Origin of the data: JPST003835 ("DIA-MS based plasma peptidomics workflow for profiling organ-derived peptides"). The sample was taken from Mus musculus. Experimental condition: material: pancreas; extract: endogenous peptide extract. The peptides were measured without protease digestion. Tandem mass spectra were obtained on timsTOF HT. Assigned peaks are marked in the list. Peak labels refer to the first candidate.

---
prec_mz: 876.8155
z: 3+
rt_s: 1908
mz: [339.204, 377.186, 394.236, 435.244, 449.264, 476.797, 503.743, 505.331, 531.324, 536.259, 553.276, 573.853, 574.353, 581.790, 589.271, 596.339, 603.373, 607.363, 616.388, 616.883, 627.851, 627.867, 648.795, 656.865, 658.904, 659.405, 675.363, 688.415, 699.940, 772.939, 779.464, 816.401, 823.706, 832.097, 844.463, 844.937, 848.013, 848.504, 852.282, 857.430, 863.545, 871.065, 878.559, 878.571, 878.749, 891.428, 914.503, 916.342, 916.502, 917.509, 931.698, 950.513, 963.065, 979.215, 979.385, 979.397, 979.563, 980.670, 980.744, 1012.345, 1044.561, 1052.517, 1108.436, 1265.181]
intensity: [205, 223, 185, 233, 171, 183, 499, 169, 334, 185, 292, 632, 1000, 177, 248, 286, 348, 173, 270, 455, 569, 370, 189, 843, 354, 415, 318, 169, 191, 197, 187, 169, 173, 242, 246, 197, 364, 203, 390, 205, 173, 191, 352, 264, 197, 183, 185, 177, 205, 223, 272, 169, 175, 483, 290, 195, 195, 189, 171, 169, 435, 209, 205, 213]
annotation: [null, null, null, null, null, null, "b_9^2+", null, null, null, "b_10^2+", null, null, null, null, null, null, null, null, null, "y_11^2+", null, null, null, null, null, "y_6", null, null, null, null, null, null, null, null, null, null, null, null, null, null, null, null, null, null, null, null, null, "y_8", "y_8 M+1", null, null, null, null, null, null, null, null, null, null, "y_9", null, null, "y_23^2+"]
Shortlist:
* VGSYQEKVDVVLGPIQLQSPSKEK | 0.90
Chemical formula: C117H194N30O38 | Calculated mass: 2627.4170 Da | Error: +2.9 ppm | Explained intensity: 15% | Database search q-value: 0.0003 | Residues whose order the peaks leave open: G2-D9, V11-G13, P14-I15, L17-Q18, S19-K24